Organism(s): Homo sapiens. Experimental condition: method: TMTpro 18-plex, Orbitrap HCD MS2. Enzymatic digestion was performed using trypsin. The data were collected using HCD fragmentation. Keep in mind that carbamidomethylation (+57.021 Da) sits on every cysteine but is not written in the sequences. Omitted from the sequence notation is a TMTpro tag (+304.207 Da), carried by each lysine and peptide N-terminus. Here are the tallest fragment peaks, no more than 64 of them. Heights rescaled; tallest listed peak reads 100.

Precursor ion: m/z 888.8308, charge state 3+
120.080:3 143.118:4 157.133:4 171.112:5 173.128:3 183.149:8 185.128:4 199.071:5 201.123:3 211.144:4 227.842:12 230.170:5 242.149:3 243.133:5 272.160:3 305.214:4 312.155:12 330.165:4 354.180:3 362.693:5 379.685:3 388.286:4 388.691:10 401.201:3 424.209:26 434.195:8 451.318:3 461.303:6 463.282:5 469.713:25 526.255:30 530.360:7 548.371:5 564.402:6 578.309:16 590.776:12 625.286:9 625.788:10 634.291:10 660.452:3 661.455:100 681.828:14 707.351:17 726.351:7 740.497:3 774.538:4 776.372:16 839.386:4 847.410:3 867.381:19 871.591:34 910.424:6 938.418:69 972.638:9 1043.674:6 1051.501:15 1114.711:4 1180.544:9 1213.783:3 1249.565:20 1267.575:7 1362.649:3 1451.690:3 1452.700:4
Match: GTDECAIESIAVAATPIPKL
How sure: 99%
Modified residues: only the fixed ones
Elemental formula: C105[13C]14H200N24[15N]4O37S
Precursor mass error: +0.2 ppm
Source protein: Dipeptidyl peptidase 1 (CTSC, P53634)
Protein positions: 444-463
Protein's organism: Homo sapiens
Measured neutral mass: 2663.471 Da
Stretches of unproven order: G1-T2, I10-A11, K19-L20
Fragment ions:
120.080 3 none
143.118 4 int. AV-28
157.133 4 int. AI-28
171.112 5 int. AV
173.128 3 int. SI-28
183.149 8 int. PI-28
185.128 4 int. AI
199.071 5 none
201.123 3 int. SI
211.144 4 int. PI
227.842 12 none
230.170 5 none
242.149 3 int. AVA
243.133 5 int. IE
272.160 3 int. SIA
305.214 4 tag ion
312.155 12 int. IES-18
330.165 4 int. IES
354.180 3 none
362.693 5 none
379.685 3 none
388.286 4 none
388.691 10 none
401.201 3 int. AIES
424.209 26 none
434.195 8 none
451.318 3 none
461.303 6 none
463.282 5 b2
469.713 25 none
526.255 30 none
530.360 7 int. PK
548.371 5 none
564.402 6 y2
578.309 16 b3
590.776 12 none
625.286 9 none
625.788 10 none
634.291 10 none
660.452 3 none
661.455 100 y3
681.828 14 none
707.351 17 b4
726.351 7 none
740.497 3 int. PIPK
774.538 4 y4
776.372 16 none
839.386 4 a5
847.410 3 none
867.381 19 b5
871.591 34 y5
910.424 6 a6
938.418 69 b6
972.638 9 y6
1043.674 6 y7
1051.501 15 b7
1114.711 4 y8
1180.544 9 b8
1213.783 3 y9
1249.565 20 b9-18
1267.575 7 b9
1362.649 3 b10-18
1451.690 3 b11
1452.700 4 b11 M+1